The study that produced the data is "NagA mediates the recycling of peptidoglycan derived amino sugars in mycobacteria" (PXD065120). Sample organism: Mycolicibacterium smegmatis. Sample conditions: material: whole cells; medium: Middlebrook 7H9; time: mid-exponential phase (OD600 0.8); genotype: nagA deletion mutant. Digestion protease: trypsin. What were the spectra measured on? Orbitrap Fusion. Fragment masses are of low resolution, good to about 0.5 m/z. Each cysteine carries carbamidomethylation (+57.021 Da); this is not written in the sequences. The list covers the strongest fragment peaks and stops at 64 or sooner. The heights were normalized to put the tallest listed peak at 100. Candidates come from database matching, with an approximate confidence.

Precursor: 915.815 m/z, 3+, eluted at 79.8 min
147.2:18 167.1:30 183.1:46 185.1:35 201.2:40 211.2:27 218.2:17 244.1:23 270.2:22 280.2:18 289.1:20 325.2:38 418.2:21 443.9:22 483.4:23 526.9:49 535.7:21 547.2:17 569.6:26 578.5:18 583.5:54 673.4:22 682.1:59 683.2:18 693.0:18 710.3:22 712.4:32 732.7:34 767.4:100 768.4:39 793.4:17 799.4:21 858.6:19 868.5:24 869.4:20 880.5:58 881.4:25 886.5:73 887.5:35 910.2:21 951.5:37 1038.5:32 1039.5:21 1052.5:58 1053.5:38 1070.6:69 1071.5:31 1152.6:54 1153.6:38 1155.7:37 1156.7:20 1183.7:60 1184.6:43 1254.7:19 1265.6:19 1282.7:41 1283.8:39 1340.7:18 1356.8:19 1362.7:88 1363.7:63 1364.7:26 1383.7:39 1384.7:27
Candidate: LRELAESSPSIVTPLNSAIGYEEAAK 99%
Elemental formula: C120H197N31O42
Explained intensity: 66%
Backbone bonds with an ion: 20 of 25
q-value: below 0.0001
Protein match: Fumarate hydratase class II (fumC, A0R2U8)
Taxon: Mycolicibacterium smegmatis
Precursor neutral mass: 2744.423 Da
Residues whose order the peaks leave open: L1-R2, E3-E6, P9-S10
Labelled peaks: 147.2 (y(1)) | 218.2 (y(2)) | 289.1 (y(3)) | 418.2 (y(4)) | 547.2 (y(5)) | 710.3 (y(6)) | 767.4 (y(7)) | 880.5 (y(8)) | 951.5 (y(9)) | 1038.5 (y(10)) | 1152.6 (y(11)) | 1265.6 (y(12)) | 1362.7 (y(13)) | 682.1 (y(13)(2+)) | 732.7 (y(14)(2+)) | 270.2 (b(2)) | 712.4 (b(6)) | 799.4 (b(7)) | 886.5 (b(8)) | 443.9 (b(8)(2+)) | 1070.6 (b(10)) | 535.7 (b(10)(2+)) | 1183.7 (b(11)) | 1282.7 (b(12)) | 1383.7 (b(13)) | 868.5 (b(8)-H2O) | 1254.7 (a(12)) | 1155.7 (b(22)-H2O(2+) or a(11)) | 768.4 (y(7)+i) | 881.4 (y(8)+i) | 887.5 (b(8)+i) | 1039.5 (y(10)+i) | 1071.5 (b(10)+i) | 1153.6 (y(11)+i) | 1184.6 (b(11)+i) | 1283.8 (b(12)+i) | 1363.7 (y(13)+i) | 1384.7 (b(13)+i)